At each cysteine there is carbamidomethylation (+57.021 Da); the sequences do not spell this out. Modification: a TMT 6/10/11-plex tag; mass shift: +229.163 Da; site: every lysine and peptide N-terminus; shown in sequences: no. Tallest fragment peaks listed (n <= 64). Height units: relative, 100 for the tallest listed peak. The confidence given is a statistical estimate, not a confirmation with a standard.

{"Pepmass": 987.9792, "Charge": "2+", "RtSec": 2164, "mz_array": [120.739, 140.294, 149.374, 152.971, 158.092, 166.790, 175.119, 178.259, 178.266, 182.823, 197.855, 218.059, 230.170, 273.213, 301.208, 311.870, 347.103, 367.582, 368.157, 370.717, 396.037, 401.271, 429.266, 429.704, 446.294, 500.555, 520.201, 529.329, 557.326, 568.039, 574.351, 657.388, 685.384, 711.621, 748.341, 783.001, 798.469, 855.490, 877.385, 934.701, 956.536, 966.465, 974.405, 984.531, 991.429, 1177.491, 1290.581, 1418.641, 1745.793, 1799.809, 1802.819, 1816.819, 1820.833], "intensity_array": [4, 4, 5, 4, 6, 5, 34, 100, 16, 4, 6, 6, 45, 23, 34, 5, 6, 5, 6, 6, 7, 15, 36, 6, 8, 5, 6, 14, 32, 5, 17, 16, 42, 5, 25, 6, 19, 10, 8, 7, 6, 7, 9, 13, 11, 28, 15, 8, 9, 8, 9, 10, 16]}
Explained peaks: y1 +R (175.119) | y6 (748.341) | y7 +E (877.385) | y8 +N (991.429) | y10 +GE (1177.491) | y11 +I (1290.581) | y12 +Q (1418.641) | b1 +A (301.208) | b2 +Q (429.266) | b3 +Q (557.326) | b4 +Q (685.384) | b5 +I (798.469) | b6 +G (855.490) | b7 +E (984.531) | y1-NH3 (158.092) | y8-NH3 (974.405) | a1 (273.213) | a2 (401.271) | a3 (529.329) | a4 (657.388) | a7 (956.536) | internal-GC (218.059) | internal-EGC (347.103) | whole tag (230.170)
Proposed peptides:
1) AQQQIGENEGCLQDR (confidence 0.99)
Theoretical neutral mass: 1973.9428 Da | Matched intensity: 61% | Bonds covered: 10 of 14 | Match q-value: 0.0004 | Measured neutral mass: 1973.944 Da

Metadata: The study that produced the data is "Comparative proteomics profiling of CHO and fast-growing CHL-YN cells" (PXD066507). The material is from Cricetulus griseus. Experimental condition: tmt channels: CHO-K1-IgG cells, CHL-YN-IgG cells, lung tissue (triplicates); fraction: 23. Protease for the digest: trypsin. Instrument: Orbitrap Fusion Lumos; fragmentation: HCD.